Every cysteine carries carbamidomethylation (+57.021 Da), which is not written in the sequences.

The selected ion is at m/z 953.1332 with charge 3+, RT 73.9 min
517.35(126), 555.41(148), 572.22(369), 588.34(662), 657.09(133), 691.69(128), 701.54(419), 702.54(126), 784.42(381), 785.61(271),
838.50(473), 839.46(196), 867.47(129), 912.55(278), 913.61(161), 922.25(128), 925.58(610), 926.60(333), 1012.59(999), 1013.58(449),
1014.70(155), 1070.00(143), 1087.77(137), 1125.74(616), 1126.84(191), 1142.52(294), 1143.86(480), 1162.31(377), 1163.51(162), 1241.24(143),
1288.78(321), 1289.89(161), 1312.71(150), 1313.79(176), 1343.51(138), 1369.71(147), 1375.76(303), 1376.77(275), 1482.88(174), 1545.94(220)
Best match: NWRDPDQTEGLGLSYLSSHIANVER, probability 0.99
Mods: none | Theoretical neutral mass: 2856.3791 Da | Mass error: -0.5 ppm | Cleavages seen: 15 of 24 | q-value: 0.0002 | Measured neutral mass: 2856.378 Da
Peak labels:
1012.59 → y9
588.34 → y5
1125.74 → y10
925.58 → y8
1143.86 → y21++
838.50 → y7
701.54 → y6
784.42 → b6
1162.31 → b21-H2O++
572.22 → b4 or b9++
926.60 → y8 isotope
1288.78 → y11
1375.76 → y12
1142.52 → b9
912.55 → b7
1376.77 → y12 isotope
1545.94 → y14
839.46 → y7 isotope
1126.84 → y10 isotope
1482.88 → b13
913.61 → b7 isotope
1289.89 → y11 isotope
1312.71 → b11
555.41 → b4-NH3
1369.71 → b12
1070.00 → b19-H2O++
657.09 → b11++
517.35 → y4
702.54 → y6 isotope

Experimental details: Origin (species): Ovis aries. Protease for the digest: trypsin. Analysis was carried out on LTQ Orbitrap Velos. Low-resolution MS/MS; allow 0.5 m/z on fragment masses.